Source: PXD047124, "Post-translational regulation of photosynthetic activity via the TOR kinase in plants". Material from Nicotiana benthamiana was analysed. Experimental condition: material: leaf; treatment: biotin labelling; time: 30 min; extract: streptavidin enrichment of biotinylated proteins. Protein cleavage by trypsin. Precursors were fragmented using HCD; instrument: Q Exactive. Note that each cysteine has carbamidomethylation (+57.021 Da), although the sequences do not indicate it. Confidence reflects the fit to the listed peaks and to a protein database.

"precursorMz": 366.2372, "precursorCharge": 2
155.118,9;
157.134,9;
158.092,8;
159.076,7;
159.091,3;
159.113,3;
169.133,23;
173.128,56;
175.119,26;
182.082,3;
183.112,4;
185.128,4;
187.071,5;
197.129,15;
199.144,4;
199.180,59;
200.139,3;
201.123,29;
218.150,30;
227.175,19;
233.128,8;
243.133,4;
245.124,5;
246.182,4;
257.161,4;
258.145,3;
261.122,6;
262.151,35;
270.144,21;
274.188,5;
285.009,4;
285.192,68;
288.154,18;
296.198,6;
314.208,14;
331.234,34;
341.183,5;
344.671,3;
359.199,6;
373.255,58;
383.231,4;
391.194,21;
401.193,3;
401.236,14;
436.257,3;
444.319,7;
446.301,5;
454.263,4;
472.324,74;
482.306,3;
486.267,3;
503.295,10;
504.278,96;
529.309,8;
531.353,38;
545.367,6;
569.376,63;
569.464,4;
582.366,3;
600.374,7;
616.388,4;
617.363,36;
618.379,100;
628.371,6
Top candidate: LSSILAK
Estimated confidence: 95%
Modifications: none; Monoisotopic mass: 730.4589 Da; Backbone bonds with an ion: 5 of 6; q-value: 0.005; Measured neutral mass: 730.460 Da; Order taken from the database: A6-K7
Fragment assignments:
173.128 → a2
183.112 → b2-H2O
200.139 → y2-H2O
201.123 → b2
218.150 → y2
270.144 → b3-H2O
288.154 → b3
314.208 → y3-NH3
331.234 → y3
383.231 → b4-H2O
401.236 → b4
444.319 → y4
531.353 → y5
600.374 → y6-H2O
618.379 → y6